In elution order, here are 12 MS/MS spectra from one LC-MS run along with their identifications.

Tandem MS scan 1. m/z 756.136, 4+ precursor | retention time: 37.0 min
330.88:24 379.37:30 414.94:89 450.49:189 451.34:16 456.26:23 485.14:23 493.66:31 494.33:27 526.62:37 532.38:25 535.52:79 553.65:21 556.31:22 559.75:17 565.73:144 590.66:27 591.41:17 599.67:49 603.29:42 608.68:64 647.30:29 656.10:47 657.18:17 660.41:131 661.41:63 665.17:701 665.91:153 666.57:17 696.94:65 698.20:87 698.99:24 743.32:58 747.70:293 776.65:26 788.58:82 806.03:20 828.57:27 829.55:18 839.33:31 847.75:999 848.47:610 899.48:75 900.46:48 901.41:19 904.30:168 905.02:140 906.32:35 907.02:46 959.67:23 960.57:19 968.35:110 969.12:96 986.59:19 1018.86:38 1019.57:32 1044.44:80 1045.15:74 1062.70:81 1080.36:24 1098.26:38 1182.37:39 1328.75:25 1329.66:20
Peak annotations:
698.20 → y13++
847.75 → y16++
565.73 → y16+++
904.30 → y17++
532.38 → b3
660.41 → b4
828.57 → b6
414.94 → b6++
899.48 → b7
450.49 → b7++
986.59 → b8
1328.75 → b11
665.17 → b11++
968.35 → y18++ or b8-H2O
661.41 → b4 isotope
829.55 → b6 isotope
900.46 → b7 isotope
1329.66 → b11 isotope
Matches:
- (+229.16)-SSQQPAASTQLPTTPSSNPSGLNQHTR, 90%
Theoretical neutral mass: 3020.5114 Da; Protein's organism: Homo sapiens; Neutral mass: 3020.515 Da

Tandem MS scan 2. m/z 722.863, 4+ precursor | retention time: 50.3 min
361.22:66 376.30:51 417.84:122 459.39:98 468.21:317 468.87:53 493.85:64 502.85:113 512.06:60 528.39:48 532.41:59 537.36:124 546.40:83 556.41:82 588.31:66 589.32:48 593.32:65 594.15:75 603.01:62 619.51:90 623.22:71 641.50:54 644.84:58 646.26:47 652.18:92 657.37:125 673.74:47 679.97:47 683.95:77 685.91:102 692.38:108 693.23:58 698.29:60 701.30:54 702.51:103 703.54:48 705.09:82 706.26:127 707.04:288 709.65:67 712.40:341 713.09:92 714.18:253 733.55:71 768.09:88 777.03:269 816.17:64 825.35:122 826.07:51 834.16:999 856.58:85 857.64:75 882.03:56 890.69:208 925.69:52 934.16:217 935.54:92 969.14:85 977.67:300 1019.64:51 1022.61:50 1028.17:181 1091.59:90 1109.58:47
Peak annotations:
376.30 → y1
641.50 → y3
619.51 → y8++
712.40 → y10++
777.03 → y11++
834.16 → y12++
556.41 → y12+++
890.69 → y13++
977.67 → y15++
652.18 → y15+++
1028.17 → y16++
685.91 → y16+++
593.32 → b3
935.54 → b6
468.21 → b6++
1109.58 → b8
733.55 → b11++
768.09 → y11-H2O++
1091.59 → b8-H2O
934.16 → y14++ or b15++
Matches:
- (+229.16)-SM(+15.99)EQLTSSLNEGENTHMIHQK(+229.16), 99%
Theoretical neutral mass: 2887.4210 Da; Protein's organism: Homo sapiens; Neutral mass: 2887.423 Da

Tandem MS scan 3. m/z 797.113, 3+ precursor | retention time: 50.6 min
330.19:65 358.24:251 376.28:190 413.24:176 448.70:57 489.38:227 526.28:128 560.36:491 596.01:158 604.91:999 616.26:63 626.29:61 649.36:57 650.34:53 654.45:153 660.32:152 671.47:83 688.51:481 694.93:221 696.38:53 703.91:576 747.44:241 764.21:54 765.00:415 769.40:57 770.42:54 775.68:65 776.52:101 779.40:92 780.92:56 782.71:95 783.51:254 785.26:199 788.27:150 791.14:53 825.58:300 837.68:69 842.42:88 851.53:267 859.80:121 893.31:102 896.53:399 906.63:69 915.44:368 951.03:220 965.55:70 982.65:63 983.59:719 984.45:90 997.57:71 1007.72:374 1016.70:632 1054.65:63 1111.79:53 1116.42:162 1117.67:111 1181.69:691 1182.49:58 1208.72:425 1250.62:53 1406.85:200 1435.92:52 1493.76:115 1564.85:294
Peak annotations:
376.28 → y1
489.38 → y2
560.36 → y3
688.51 → y4
825.58 → y5
413.24 → y5++
997.57 → y7
1054.65 → y8
1111.79 → y9
1208.72 → y10
604.91 → y10++
1406.85 → y12
703.91 → y12++
1016.70 → y18++
358.24 → b1
526.28 → b3
654.45 → b4
783.51 → b5
983.59 → b7
1181.69 → b9
1564.85 → b14
851.53 → b15++
915.44 → b16++
951.03 → b17++
1007.72 → b18++
671.47 → y4-NH3
596.01 → y10-H2O++
694.93 → y12-H2O++
965.55 → b7-H2O
842.42 → b15-H2O++
906.63 → b16-H2O++
330.19 → a1
747.44 → y13++ or b13++
896.53 → b6 or y6
1493.76 → b13 or y13
791.14 → precursor-H2O+++
984.45 → b7 isotope
Matches:
- (+229.16)-QPAQELSPTPGGTAHQALK(+229.16), 99%
Theoretical neutral mass: 2388.3167 Da; Protein's organism: Homo sapiens; Neutral mass: 2388.317 Da

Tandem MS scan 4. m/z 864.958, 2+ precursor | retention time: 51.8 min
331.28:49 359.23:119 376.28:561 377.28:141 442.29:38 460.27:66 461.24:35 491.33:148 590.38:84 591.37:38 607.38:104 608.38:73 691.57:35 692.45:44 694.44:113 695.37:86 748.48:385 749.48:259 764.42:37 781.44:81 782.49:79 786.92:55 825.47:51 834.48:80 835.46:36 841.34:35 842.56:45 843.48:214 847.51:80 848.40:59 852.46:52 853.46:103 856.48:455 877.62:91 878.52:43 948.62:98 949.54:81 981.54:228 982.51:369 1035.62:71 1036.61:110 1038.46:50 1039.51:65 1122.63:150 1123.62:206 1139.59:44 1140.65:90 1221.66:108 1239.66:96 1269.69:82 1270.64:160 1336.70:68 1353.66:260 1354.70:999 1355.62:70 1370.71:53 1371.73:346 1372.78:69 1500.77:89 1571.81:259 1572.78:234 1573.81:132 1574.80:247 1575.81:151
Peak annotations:
376.28 → y1
491.33 → y2
590.38 → y3
691.57 → y4
748.48 → y5
877.62 → y6
948.62 → y7
1035.62 → y8
1122.63 → y9
1269.69 → y10
1370.71 → y11
359.23 → b1
460.27 → b2
607.38 → b3
694.44 → b4
781.44 → b5
852.46 → b6
981.54 → b7
1038.46 → b8
1139.59 → b9
1353.66 → b11
442.29 → b2-H2O
764.42 → b5-NH3
834.48 → b6-H2O
331.28 → a1
377.28 → y1 isotope
591.37 → y3 isotope
878.52 → y6 isotope
Matches:
- (+229.16)-ETFSSAEGTVDK(+229.16), 99%
Theoretical neutral mass: 1727.8983 Da; Protein's organism: Homo sapiens; Neutral mass: 1727.901 Da

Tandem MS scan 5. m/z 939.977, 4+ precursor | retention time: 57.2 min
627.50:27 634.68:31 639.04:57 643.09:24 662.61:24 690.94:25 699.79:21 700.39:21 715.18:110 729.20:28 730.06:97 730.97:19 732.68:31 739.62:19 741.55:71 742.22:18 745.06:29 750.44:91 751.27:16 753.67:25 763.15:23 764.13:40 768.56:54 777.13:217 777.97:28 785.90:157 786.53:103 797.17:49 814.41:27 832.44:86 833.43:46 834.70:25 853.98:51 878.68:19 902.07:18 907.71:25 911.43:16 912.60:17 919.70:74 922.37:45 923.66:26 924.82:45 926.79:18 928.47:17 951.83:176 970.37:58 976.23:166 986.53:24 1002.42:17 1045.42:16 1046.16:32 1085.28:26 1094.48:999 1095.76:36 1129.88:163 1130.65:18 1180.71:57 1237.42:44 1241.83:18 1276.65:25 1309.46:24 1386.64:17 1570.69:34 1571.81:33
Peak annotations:
1276.65 → y7
639.04 → y7++
768.56 → y10++
951.83 → y14++
1094.48 → y17++
730.06 → y17+++
1129.88 → y18++
1237.42 → y20++
1309.46 → y22++
976.23 → y26+++
832.44 → b6
986.53 → b8
699.79 → b13++
750.44 → b14++
1570.69 → b15
785.90 → b15++
814.41 → b6-H2O
777.13 → b15-H2O++
833.43 → b6 isotope
1571.81 → b15 isotope
Matches:
- (+229.16)-SHM(+15.99)SGSPGPGGSNTAPSTPVIGGSDK(+229.16)PGMEEK(+229.16), 99%
Theoretical neutral mass: 3755.8703 Da; Protein's organism: Homo sapiens; Neutral mass: 3755.879 Da

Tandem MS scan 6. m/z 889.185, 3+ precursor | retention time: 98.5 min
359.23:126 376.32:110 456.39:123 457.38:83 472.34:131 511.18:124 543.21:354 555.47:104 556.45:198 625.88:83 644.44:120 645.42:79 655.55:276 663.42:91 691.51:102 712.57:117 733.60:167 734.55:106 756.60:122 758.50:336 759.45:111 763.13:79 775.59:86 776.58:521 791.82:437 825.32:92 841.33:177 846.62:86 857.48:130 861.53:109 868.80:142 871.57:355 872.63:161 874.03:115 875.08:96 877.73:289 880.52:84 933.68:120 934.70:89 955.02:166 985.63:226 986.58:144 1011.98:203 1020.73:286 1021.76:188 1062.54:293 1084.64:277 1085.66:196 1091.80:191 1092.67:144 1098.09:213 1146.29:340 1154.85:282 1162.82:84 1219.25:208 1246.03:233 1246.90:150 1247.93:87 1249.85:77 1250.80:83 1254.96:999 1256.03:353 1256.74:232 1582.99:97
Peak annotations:
376.32 → y1
733.60 → y2
846.62 → y3
933.68 → y4
1020.73 → y5
1091.80 → y6
1162.82 → y7
1249.85 → y8
712.57 → y10++
763.13 → y11++
791.82 → y12++
841.33 → y13++
955.02 → y15++
1011.98 → y16++
1062.54 → y17++
1098.09 → y18++
359.23 → b1
472.34 → b2
644.44 → b4
758.50 → b5
871.57 → b6
985.63 → b7
1084.64 → b8
543.21 → b3 or b8++
759.45 → b5 isotope
872.63 → b6 isotope
934.70 → y4 isotope
986.58 → b7 isotope
1021.76 → y5 isotope
1085.66 → b8 isotope
1092.67 → y6 isotope
Matches:
- (+229.16)-ELATNLNVGTSSSAASSLK(+229.16)K(+229.16), 99%
Theoretical neutral mass: 2664.5266 Da; Neutral mass: 2664.533 Da

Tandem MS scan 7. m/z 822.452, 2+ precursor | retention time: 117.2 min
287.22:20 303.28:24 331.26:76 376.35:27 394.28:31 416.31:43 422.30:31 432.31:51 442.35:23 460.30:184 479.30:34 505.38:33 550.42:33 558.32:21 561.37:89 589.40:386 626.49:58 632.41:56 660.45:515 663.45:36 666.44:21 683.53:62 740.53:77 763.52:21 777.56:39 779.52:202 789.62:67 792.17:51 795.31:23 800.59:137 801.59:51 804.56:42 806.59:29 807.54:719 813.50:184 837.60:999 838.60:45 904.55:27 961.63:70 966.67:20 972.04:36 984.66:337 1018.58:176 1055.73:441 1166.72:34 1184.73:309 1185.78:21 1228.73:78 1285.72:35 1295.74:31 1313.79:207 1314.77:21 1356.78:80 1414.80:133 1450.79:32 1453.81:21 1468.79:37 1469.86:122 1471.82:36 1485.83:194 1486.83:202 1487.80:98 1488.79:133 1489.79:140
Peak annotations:
416.31 → y4
626.49 → y6
683.53 → y7
740.53 → y8
837.60 → y9
984.66 → y10
1055.73 → y11
1184.73 → y12
1313.79 → y13
331.26 → b1
460.30 → b2
589.40 → b3
660.45 → b4
807.54 → b5
904.55 → b6
961.63 → b7
1018.58 → b8
1228.73 → b10
1285.72 → b11
1356.78 → b12
1469.86 → b13
666.44 → y7-NH3
966.67 → y10-H2O
1166.72 → y12-H2O
1295.74 → y13-H2O
442.35 → b2-H2O
789.62 → b5-H2O
303.28 → a1
432.31 → a2
561.37 → a3
632.41 → a4
779.52 → a5
813.50 → precursor-H2O++
838.60 → y9 isotope
1185.78 → y12 isotope
1314.77 → y13 isotope
Matches:
- (+229.16)-TEEAFPGGPLGALR, 99%
Theoretical neutral mass: 1642.8882 Da; Protein's organism: Homo sapiens; Neutral mass: 1642.889 Da

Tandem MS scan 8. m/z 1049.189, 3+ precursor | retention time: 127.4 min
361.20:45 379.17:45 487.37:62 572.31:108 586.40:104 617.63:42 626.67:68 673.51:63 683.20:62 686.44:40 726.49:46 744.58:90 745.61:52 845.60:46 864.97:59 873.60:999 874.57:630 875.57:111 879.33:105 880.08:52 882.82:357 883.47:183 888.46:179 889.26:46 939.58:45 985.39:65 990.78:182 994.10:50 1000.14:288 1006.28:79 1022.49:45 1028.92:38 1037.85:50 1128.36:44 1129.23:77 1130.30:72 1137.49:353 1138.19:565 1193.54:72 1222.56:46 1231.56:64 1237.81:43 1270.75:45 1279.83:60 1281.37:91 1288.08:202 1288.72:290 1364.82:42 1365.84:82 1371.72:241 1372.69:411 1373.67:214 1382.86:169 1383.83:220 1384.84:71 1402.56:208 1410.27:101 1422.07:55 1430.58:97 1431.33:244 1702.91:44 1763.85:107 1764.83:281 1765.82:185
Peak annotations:
572.31 → y5
888.46 → y8
1371.72 → y13
1763.85 → y17
882.82 → y17++
1137.49 → y22++
1365.84 → y27++
487.37 → b3
586.40 → b4
673.51 → b5
744.58 → b6
873.60 → b7
1382.86 → b12
1288.08 → b24++
1430.58 → b27++
726.49 → b6-H2O
1364.82 → b12-H2O
879.33 → b16-H2O++
845.60 → a7
745.61 → b6 isotope
874.57 → b7 isotope
Matches:
- (+229.16)-VSAVSAEPPTTLPGTHPGLSETTNPMGHM, 90%
Theoretical neutral mass: 3144.5423 Da; Protein's organism: Homo sapiens; Neutral mass: 3144.545 Da

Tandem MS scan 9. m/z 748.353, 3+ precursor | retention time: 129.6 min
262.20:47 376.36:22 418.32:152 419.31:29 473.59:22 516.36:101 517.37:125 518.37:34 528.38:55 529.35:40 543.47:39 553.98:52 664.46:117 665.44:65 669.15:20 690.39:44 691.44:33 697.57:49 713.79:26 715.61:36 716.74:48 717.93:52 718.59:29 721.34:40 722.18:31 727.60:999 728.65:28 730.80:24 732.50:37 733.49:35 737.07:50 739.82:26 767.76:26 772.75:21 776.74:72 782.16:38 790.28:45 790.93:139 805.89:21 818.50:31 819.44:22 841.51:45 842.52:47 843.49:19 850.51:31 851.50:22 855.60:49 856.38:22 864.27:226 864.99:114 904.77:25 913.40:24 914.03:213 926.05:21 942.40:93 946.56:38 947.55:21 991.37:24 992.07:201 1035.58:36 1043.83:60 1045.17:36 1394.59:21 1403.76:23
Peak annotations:
262.20 → y2
418.32 → y4
517.37 → y5
664.46 → y6
850.51 → y7
543.47 → b3
690.39 → b4
818.50 → b5
946.56 → b6
697.57 → b10++
864.27 → b12++
942.40 → b14++
419.31 → y4 isotope
518.37 → y5 isotope
665.44 → y6 isotope
851.50 → y7 isotope
947.55 → b6 isotope
Matches:
- (+229.16)-VDVM(+15.99)QQC(+57.02)DDGWFVGVSR, 90%
Theoretical neutral mass: 2242.0350 Da; Protein's organism: Homo sapiens; Neutral mass: 2242.037 Da

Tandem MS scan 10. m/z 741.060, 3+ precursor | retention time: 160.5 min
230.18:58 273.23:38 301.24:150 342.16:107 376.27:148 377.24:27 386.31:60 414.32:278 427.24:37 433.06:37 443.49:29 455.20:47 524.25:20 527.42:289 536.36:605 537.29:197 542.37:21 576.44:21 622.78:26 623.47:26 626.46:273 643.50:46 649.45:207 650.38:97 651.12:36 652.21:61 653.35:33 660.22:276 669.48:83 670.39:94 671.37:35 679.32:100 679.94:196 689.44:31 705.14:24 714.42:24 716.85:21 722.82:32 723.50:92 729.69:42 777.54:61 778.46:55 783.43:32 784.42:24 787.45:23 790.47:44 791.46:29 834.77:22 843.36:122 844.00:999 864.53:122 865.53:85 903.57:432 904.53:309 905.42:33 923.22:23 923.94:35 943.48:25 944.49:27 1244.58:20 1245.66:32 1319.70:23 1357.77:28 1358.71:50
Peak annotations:
376.27 → y1
536.36 → y2
649.45 → y3
777.54 → y4
864.53 → y5
660.22 → y9++
576.44 → b3
689.44 → b4
790.47 → b5
903.57 → b6
1244.58 → b9
622.78 → b9++
1357.77 → b10
679.32 → b10++
722.82 → b11++
843.36 → b13++
670.39 → b10-H2O++
377.24 → y1 isotope
537.29 → y2 isotope
650.38 → y3 isotope
791.46 → b5 isotope
865.53 → y5 isotope
904.53 → b6 isotope
Matches:
- (+229.16)-C(+57.02)ADLTLPEDISQLC(+57.02)K(+229.16), 99%
Theoretical neutral mass: 2220.1536 Da; Protein's organism: Homo sapiens; Neutral mass: 2220.158 Da

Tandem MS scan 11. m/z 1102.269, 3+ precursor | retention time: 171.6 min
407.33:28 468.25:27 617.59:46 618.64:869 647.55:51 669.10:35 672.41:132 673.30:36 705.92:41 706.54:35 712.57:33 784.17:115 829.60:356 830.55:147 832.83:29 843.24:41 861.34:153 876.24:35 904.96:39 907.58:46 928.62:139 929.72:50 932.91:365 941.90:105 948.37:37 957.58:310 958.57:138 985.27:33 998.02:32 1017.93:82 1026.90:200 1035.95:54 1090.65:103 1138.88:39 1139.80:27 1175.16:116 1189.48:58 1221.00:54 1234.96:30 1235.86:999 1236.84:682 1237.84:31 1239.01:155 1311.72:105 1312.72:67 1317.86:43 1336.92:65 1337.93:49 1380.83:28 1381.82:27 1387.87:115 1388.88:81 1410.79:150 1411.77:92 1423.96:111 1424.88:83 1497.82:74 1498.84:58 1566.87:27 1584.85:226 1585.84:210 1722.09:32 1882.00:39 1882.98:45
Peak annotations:
617.59 → y3
829.60 → y5
928.62 → y6
1138.88 → y8
1235.86 → y9
618.64 → y9++
1336.92 → y10
669.10 → y10++
1423.96 → y11
712.57 → y11++
861.34 → y14++
948.37 → y16++
1175.16 → y21++
672.41 → b4
957.58 → b7
1311.72 → b11
1410.79 → b12
1497.82 → b13
1584.85 → b14
1882.00 → b17
941.90 → b17++
985.27 → b18++
1189.48 → b22++
1239.01 → b23++
1566.87 → b14-H2O
784.17 → b14-H2O++
876.24 → b16-H2O++
932.91 → b17-H2O++
673.30 → b4 isotope
830.55 → y5 isotope
929.72 → y6 isotope
958.57 → b7 isotope
1139.80 → y8 isotope
1236.84 → y9 isotope
1312.72 → b11 isotope
1337.93 → y10 isotope
1411.77 → b12 isotope
1424.88 → y11 isotope
1498.84 → b13 isotope
1585.84 → b14 isotope
1882.98 → b17 isotope
Matches:
- (+229.16)-SPEEPSTPGTVVSSPSISTPPIVPDIQK(+229.16), 99%
Theoretical neutral mass: 3303.7855 Da; Protein's organism: Homo sapiens; Neutral mass: 3303.785 Da

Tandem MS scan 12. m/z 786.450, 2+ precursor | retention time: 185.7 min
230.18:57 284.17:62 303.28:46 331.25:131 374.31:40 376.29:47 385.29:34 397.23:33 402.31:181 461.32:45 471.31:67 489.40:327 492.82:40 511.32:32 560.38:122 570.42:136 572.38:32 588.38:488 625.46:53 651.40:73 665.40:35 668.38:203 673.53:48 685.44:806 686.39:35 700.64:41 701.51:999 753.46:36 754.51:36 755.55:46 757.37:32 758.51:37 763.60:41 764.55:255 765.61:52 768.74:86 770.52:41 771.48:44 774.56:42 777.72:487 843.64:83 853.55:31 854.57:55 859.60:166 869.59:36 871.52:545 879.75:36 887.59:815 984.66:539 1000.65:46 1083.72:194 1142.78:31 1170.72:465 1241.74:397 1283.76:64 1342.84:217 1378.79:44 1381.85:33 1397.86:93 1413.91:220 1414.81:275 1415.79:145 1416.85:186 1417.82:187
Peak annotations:
685.44 → y5
871.52 → y6
492.82 → y7++
1083.72 → y8
1170.72 → y9
1241.74 → y10
331.25 → b1
489.40 → b3
701.51 → b5
887.59 → b6
1283.76 → b9
1397.86 → b10
668.38 → y5-NH3
853.55 → y6-H2O
854.57 → y6-NH3
471.31 → b3-H2O
869.59 → b6-H2O
303.28 → a1
374.31 → a2
461.32 → a3
560.38 → a4
673.53 → a5
859.60 → a6
1142.78 → a8
402.31 → y3 or b2
570.42 → b4-H2O or y4-H2O
588.38 → y4 or b4
984.66 → y7 or b7
777.72 → precursor-H2O++
686.39 → y5 isotope
Matches:
- (+229.16)-TASVLWPWINR, 99%
Theoretical neutral mass: 1570.8823 Da; Protein's organism: Homo sapiens; Neutral mass: 1570.885 Da

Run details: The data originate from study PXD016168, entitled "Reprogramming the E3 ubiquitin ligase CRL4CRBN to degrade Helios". Biological source: Homo sapiens. Sample details: run type: fraction series; strain: Jurkat; material: cells; health: T-cell acute lymphoblastic leukemia cell line; time: 4 hours; tmt channels: vehicle (DMSO) x3, ALV1 1 µM, ALV2 1 µM; fraction: 8. Peptides were produced with trypsin as the protease. Peptides were fragmented with CID and the spectra were recorded on Orbitrap Fusion Lumos. Fragment tolerance: 0.5 m/z.